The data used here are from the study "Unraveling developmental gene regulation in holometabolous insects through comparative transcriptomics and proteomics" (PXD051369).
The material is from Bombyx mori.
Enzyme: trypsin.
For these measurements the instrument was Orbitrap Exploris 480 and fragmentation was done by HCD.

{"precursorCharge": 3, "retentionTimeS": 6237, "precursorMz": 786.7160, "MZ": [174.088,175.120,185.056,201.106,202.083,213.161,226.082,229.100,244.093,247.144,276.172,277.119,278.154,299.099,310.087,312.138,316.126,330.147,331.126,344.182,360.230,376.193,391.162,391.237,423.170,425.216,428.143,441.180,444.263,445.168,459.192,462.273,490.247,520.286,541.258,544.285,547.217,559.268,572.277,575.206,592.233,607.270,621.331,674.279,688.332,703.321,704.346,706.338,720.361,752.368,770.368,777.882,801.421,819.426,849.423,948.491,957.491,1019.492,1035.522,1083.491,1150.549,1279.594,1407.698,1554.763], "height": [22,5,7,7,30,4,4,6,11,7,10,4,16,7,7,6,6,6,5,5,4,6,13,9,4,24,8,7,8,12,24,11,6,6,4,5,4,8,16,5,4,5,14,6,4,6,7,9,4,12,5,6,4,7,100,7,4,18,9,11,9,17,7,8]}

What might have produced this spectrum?
NSNEFVIFKEDSVPMTEIMK 99%

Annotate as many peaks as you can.
- 849.423: y7
- 202.083: b2
- 459.192: internal-PMTE
- 425.216: y7++
- 174.088: a2
- 1279.594: y11
- 278.154: y2
- 572.277: internal-PMTEI
- 621.331: y5
- 391.162: internal-NEF
- 445.168: b4
- 752.368: y6
- 244.093: internal-NE
- 276.172: internal-FK
- 1035.522: y9
- 391.237: y3
- 1150.549: y10
- 1554.763: y13
- 428.143: b4-NH3
- 704.346: y12++
- 201.106: internal-PM-CO
- 1407.698: y12
- 247.144: internal-FV
- 948.491: y8
- 299.099: b3-NH3
- 185.056: b2-NH3
- 330.147: internal-PMT
- 312.138: internal-PMT-H2O
- 316.126: b3
- 229.100: internal-PM
- 777.882: y13++
- 703.321: internal-PMTEIM
- 674.279: b6-NH3
- 520.286: y4
- 575.206: b5-NH3
- 331.126: internal-SNE
- 344.182: internal-TEI
- 213.161: internal-VI
- 277.119: internal-EF
- 360.230: internal-FVI
- 957.491: y16++
- 592.233: b5
- 226.082: internal-NE-H2O

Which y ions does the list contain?
y2, y3, y4, y5, y6, y7, y8, y9, y10, y11, y12, y13 and y16.

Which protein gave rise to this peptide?
Sex-specific storage-protein 2 (SP2, P20613), residues 569 to 588 (other genes whose proteins hold it: 1).